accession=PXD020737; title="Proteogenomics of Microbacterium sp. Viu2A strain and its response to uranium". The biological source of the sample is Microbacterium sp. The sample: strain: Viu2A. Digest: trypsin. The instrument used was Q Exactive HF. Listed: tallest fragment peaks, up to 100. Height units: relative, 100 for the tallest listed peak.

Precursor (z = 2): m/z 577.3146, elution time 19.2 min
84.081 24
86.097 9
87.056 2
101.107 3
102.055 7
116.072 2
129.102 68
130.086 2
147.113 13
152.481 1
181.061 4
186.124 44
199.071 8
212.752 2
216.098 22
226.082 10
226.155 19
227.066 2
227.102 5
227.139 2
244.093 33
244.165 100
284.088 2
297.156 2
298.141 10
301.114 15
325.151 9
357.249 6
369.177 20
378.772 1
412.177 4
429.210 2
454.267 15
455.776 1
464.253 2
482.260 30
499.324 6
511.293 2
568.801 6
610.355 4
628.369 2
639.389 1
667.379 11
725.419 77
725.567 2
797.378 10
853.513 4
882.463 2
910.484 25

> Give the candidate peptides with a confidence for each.
NEGKPEAALPK
Assignment confidence: confident, 99%
Close rivals: none close

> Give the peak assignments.
y1 at 147.113, y2 at 244.165, y3 at 357.249, y5 at 499.324, y6 at 628.369, y7 at 725.419, y8 at 853.513, y9(2+) at 455.776, b2 at 244.093, b3 at 301.114, b4 at 429.210, b8 at 797.378, y1-H2O at 129.102, y1-NH3 at 130.086, y2-H2O at 226.155, y2-NH3 at 227.139, y6-H2O at 610.355, b2-H2O at 226.082, b2-NH3 at 227.066, b3-NH3 at 284.088, a1 at 87.056, a2 at 216.098, precursor-NH3(2+) at 568.801, int(GK) at 186.124, int(PE) at 227.102, int(PEA) at 298.141, int(PEAA) at 369.177, int(PEAAL) at 482.260, imm. K-NH3 at 84.081, imm. L/I at 86.097, imm. K at 101.107, imm. E at 102.055

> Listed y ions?
y1, y2, y3, y5, y6, y7, y8 and y9.

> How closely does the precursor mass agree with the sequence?
Since the calculated m/z is 577.3142, the error works out to +0.7 ppm.